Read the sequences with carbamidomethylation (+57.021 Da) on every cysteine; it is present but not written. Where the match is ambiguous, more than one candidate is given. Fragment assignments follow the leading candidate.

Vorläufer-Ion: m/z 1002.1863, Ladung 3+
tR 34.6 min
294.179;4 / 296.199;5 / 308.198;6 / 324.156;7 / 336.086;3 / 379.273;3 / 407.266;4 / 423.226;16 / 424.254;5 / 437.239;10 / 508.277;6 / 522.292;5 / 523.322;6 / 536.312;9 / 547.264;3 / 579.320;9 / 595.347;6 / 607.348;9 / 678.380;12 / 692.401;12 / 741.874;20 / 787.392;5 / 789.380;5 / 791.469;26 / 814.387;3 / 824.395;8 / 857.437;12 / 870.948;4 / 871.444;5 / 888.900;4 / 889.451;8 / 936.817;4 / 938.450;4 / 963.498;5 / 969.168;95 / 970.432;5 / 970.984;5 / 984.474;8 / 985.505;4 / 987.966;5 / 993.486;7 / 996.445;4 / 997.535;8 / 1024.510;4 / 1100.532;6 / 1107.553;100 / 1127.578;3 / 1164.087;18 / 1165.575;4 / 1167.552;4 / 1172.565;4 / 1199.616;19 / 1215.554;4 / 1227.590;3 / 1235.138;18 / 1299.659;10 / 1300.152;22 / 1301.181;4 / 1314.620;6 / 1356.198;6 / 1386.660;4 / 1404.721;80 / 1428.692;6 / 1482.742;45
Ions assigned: {"1107.553": "y19++", "969.168": "y26+++", "1404.721": "y25++", "791.469": "b8", "1300.152": "y23++ isotope", "1199.616": "y21++", "1164.087": "y20++", "1235.138": "y22++", "678.380": "b7", "437.239": "PPLE internal", "1299.659": "y23++", "579.320": "PPLEAA internal", "536.312": "b5", "607.348": "b6", "824.395": "y13++", "324.156": "PPE internal", "308.198": "PPL internal", "508.277": "PPLEA internal", "1356.198": "y24++", "595.347": "PLEAAL internal", "987.966": "y16++", "938.450": "y15++", "294.179": "b3", "936.817": "y25+++", "888.900": "y14++", "407.266": "b4", "379.273": "a4"}
Hits:
#1 VPPLEAALPAAVVEAPPEEEREYVSWR [0.90]
Molecular formula: C137H210N34O42
Calculated monoisotopic mass: 3003.5342 Da
Precursor error: +1.0 ppm
Explained intensity: 66%
Backbone bonds with an ion: 12 of 26
Source protein: Conserved domain protein (MXAN_2993, Q1D821)
Protein positions: 345-371
Protein's organism: Myxococcus xanthus
Observed mass: 3003.537 Da
Order not shown by the fragments: P9-A11, A15-R27

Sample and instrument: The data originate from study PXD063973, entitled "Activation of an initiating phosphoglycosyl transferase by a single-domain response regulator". The sample was obtained from Myxococcus xanthus DK 1622. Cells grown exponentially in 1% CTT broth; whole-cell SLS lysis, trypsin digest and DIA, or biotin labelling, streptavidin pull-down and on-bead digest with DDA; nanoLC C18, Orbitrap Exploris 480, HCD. Experimental condition: strain: DK1622 background; material: cells. The peptides come from proteins digested with trypsin. Precursors were fragmented using HCD; instrument: Orbitrap Exploris 480.